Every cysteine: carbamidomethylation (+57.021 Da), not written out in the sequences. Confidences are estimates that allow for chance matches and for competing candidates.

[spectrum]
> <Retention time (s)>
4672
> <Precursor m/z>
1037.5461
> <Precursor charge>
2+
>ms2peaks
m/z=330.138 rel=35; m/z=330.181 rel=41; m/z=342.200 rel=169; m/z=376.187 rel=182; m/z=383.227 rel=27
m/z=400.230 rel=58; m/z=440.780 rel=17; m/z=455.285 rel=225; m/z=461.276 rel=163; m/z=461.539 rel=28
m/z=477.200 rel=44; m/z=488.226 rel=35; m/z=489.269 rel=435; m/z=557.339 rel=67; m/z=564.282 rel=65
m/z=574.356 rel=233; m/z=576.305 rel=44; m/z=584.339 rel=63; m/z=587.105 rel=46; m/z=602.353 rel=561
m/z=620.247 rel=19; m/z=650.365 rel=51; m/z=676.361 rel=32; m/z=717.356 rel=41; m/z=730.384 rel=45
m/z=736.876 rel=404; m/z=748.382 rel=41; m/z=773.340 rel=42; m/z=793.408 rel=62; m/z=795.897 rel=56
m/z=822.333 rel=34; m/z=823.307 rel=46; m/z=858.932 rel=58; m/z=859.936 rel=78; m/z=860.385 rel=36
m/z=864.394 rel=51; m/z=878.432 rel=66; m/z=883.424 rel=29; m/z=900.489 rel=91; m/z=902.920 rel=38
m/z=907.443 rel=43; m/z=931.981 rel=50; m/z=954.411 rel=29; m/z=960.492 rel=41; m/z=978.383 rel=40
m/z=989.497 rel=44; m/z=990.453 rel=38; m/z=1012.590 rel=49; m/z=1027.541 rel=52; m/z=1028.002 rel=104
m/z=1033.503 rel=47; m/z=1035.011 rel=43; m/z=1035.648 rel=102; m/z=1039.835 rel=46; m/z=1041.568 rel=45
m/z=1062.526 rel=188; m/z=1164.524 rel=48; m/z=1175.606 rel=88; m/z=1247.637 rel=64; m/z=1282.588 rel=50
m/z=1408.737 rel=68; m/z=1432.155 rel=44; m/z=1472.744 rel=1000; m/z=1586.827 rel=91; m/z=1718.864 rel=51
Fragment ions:
  564.282 y4
  1062.526 y8
  1175.606 y9 +I
  1472.744 y12 +PEA
  736.876 y12++
  793.408 y13++ +L
  376.187 b3 +LFD
  489.269 b4 +L
  602.353 b5 +L
  1408.737 y12-CH4SO
  584.339 b5-H2O
  461.276 a4
  342.200 int. DLL
Proposed sequence: LFDLLPEAIQEQLM[Oxidation]LER (prob. 90%)
Calculated monoisotopic mass: 2073.0816 Da
Precursor mass error: -1.9 ppm
Explained intensity: 55%
Backbone bonds with an ion: 6 of 16
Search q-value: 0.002
Organism: Arabidopsis thaliana
Precursor neutral mass: 2073.078 Da
Stretches of unproven order: L1-D3, P6-A8, Q10-L13, M14-R17

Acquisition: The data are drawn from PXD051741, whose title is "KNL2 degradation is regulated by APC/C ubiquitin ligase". The sample material stems from Arabidopsis thaliana. The sample: extract: IgG bead affinity purification, in-gel tryptic digest. Digested with trypsin. Data were collected on maXis.